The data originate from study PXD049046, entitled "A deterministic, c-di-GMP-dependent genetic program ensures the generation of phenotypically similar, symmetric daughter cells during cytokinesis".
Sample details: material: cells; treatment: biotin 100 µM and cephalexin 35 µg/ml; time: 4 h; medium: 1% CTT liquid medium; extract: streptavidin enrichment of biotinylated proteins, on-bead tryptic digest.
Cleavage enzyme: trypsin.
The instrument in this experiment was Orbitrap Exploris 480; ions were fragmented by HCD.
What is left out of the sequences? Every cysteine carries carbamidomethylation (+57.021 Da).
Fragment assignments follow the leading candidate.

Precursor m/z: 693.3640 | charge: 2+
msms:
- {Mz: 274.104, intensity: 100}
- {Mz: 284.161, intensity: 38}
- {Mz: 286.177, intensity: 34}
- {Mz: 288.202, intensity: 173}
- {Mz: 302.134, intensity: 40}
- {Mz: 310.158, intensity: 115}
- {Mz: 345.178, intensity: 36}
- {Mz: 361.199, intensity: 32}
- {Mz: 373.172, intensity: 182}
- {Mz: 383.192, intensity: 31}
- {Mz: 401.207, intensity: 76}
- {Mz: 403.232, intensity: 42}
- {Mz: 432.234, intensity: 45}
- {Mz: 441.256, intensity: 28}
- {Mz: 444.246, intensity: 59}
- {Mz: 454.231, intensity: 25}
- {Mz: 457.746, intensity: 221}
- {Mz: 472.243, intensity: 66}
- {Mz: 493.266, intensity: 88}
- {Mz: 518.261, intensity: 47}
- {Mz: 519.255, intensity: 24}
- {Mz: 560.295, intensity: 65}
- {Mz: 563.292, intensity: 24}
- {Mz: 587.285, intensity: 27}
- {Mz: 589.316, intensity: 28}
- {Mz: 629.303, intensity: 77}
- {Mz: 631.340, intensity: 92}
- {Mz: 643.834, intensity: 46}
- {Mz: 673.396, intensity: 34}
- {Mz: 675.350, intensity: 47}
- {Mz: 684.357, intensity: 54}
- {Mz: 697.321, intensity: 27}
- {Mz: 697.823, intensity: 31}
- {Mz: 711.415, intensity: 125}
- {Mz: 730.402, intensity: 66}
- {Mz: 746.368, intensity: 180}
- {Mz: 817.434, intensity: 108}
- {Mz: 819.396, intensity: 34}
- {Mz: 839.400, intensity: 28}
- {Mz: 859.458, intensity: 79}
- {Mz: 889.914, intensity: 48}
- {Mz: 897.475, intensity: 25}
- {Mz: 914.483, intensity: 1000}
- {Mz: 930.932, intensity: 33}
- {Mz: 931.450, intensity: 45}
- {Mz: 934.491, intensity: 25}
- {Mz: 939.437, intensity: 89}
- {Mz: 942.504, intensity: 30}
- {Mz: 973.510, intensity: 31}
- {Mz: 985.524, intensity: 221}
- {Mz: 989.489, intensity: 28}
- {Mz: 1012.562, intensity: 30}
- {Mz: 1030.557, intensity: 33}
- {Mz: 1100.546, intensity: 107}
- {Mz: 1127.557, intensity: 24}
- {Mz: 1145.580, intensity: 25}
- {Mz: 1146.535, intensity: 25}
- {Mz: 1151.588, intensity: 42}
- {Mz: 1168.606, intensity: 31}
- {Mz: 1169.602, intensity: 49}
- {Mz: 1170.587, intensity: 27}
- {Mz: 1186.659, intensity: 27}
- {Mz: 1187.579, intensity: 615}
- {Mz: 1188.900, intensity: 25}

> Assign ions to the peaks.
361.199	y2 +WR
432.234	y3 +A
560.295	y4 +Q
730.402	y6 +GL
817.434	y7 +S
914.483	y8 +P
457.746	y8 2+
985.524	y9 +A
493.266	y9 2+
1100.546	y10 +D
1187.579	y11 +S
643.834	y12 2+ +V
286.177	b3 +VVS
401.207	b4 +D
472.243	b5 +A
897.475	y8-NH3
383.192	b4-H2O
454.231	b5-H2O
444.246	a5
684.357	precursor-H2O 2+
274.104	internal SDA
302.134	internal VSD
373.172	internal VSDA

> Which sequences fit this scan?
VVSDAPSGLQAWR (near certain, 99%)
Likely also present: VVVTKCDENGNIDLDDLR/3 at m/z 692.34, with y2 288.202, y3 403.232, y4 518.261, y5 631.340, y6 746.368, y7 859.458